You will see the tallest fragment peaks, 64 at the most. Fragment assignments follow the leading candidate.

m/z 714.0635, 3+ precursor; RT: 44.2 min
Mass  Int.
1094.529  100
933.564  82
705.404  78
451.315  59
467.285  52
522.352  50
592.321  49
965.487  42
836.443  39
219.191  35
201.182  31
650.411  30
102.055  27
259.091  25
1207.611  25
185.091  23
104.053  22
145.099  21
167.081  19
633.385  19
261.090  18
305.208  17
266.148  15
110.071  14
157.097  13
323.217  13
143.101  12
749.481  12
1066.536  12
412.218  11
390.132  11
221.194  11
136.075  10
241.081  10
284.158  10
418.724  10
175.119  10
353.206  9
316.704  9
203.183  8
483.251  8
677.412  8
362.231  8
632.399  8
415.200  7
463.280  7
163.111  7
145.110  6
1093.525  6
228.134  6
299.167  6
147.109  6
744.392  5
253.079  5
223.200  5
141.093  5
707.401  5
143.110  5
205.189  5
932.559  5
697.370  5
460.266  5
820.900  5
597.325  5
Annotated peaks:
  451.315 y1
  522.352 y2
  650.411 y3
  749.481 y4
  933.564 y6
  467.285 y6++
  362.231 b1
  463.280 b2
  592.321 b3
  705.404 b4
  836.443 b5
  965.487 b6
  1094.529 b7
  1207.611 b8
  632.399 y3-H2O
  633.385 y3-NH3
  677.412 a4
  1066.536 a7
  157.097 int PS-CO
  167.081 int PS-H2O
  185.091 int PS
  228.134 int VQ
  241.081 int EE-H2O
  259.091 int EE
  261.090 int ME
  266.148 int PSV-H2O
  284.158 int PSV
  299.167 int VQA
  390.132 int MEE
  412.218 int PSVQ
  483.251 int PSVQA
  102.055 immonium E
  104.053 immonium M
Best match: [iTRAQ8plex]-GTEIMEEIPSVQAK[iTRAQ8plex]
Probability: 99%
Modifications: an iTRAQ 8-plex tag on the N-terminus and an iTRAQ 8-plex tag on K14; Theoretical neutral mass: 2139.1707 Da; Precursor mass error: -0.9 ppm; Intensity explained: 75%; Species: Penaeus vannamei; Measured neutral mass: 2139.169 Da

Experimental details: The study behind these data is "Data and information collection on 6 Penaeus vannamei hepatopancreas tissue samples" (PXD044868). The sample material stems from Penaeus vannamei. The sample: material: hepatopancreas; treatment: white spot syndrome virus infection; time: 12 h post infection. Protein cleavage by trypsin. Recorded on Q Exactive HF.